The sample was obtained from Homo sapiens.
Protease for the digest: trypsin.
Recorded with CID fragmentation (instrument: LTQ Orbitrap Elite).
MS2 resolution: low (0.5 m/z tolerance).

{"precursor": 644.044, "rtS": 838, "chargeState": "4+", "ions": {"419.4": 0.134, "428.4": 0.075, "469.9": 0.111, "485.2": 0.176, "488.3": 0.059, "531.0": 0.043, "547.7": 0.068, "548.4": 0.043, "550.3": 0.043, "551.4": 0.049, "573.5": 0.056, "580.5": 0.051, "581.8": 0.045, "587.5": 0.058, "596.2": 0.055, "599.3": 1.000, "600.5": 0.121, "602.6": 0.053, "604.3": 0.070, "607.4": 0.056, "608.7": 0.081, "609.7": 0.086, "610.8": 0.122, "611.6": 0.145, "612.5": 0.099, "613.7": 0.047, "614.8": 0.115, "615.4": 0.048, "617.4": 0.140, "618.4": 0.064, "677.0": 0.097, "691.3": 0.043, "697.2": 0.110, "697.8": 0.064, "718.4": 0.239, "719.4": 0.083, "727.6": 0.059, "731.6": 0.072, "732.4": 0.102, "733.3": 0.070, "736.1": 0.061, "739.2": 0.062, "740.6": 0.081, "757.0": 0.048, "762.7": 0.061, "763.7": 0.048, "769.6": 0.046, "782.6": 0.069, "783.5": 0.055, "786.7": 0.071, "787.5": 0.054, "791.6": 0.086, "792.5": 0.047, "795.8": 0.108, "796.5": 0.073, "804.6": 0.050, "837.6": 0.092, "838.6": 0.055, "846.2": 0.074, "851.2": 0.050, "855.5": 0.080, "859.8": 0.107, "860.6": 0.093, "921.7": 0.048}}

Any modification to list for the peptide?
Yes. To be listed: carbamidomethylation on C6.

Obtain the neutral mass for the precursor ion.
2572.147 Da; that is (m/z − 1.00728) times 4.

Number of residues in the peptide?
Peptide length = 21 residues.

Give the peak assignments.
488.3 is y4, 599.3 is y5-H2O, 600.5 is y5-H2O 13C, 611.6 is y10^2+, 617.4 is y5, 618.4 is y5 13C, 677.0 is b11^2+, 697.2 is y17^3+, 718.4 is y6, 719.4 is y6 13C, 732.4 is b6, 740.6 is y12^2+, 791.6 is b13^2+, 855.5 is y7, 859.8 is b14^2+

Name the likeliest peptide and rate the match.
* NRVDSC[Carbamidomethyl]PHQEETQHHTEEALR (very high, 99%)